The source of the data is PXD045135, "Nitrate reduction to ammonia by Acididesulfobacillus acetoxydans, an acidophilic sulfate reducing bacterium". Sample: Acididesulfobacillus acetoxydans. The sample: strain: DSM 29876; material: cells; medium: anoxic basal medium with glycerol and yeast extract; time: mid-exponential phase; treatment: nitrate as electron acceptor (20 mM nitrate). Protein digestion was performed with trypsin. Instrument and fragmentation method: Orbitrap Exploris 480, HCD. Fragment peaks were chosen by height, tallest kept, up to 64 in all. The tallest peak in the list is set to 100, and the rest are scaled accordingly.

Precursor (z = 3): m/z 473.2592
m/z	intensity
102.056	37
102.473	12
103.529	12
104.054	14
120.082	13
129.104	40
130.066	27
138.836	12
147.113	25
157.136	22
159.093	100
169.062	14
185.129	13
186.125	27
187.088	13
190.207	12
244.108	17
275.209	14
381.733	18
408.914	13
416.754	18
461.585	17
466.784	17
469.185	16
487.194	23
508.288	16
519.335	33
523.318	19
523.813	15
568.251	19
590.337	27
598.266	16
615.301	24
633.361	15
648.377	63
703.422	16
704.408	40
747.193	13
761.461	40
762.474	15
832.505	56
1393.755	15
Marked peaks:
m/z 102.06: a1
m/z 104.05: M immonium
m/z 129.10: y1-H2O
m/z 147.11: y1
m/z 157.14: internal-AL-CO
m/z 159.09: W immonium
m/z 169.06: b2-H2O
m/z 185.13: internal-AL
m/z 244.11: internal-GW
m/z 275.21: y2
m/z 416.75: y7 2+
m/z 469.19: b4-H2O
m/z 487.19: b4
m/z 519.34: y4
m/z 568.25: b5-H2O
m/z 648.38: y5
m/z 761.46: y6
m/z 832.51: y7
Top hit: EGWNVALEMLKK
Posterior probability: 0.99
Not ruled out: none close
Modifications: none
Mass error: +8.6 ppm
Intensity explained: 57%
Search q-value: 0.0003
Residues the ladder does not order: E1-N4, M9-L10